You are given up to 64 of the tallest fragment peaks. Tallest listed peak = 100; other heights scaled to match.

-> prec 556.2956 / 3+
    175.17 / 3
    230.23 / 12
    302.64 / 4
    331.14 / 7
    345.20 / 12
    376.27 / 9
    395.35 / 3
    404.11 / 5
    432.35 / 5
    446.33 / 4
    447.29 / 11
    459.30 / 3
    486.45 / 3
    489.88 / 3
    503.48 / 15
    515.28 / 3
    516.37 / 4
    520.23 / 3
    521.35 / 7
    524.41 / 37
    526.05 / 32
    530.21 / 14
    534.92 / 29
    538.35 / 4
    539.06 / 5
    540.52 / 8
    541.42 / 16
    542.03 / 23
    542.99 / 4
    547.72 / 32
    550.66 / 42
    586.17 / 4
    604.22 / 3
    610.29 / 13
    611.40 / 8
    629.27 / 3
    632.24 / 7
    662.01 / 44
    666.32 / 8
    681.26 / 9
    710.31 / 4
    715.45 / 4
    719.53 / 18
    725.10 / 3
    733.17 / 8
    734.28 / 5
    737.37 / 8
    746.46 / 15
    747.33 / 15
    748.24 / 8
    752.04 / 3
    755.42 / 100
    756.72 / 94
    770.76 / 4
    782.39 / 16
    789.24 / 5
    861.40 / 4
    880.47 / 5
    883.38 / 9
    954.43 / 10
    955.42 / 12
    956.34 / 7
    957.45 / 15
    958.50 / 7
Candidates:
1) (+229.16)-DTWTQC(+57.02)NK(+229.16)R, very likely, 95%
PTMs: a TMT 6/10/11-plex tag on the N-terminus, carbamidomethylation on C6 and a TMT 6/10/11-plex tag on K8; Precursor mass error: -0.8 ppm; Organism: Mus musculus; Neutral mass: 1665.865 Da
Annotated peaks: 175.17: y1; 345.20: b1; 446.33: b2; 550.66: prec-H2O+++; 632.24: b3; 662.01: y8++; 733.17: b4; 734.28: b4 iso1; 747.33: b8++; 861.40: b5

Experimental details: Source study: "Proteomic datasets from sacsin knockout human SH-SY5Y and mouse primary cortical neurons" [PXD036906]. Sample source (organism): Mus musculus. The protease here was trypsin. Fragmentation technique: CID. Fragment tolerance: 0.5 m/z.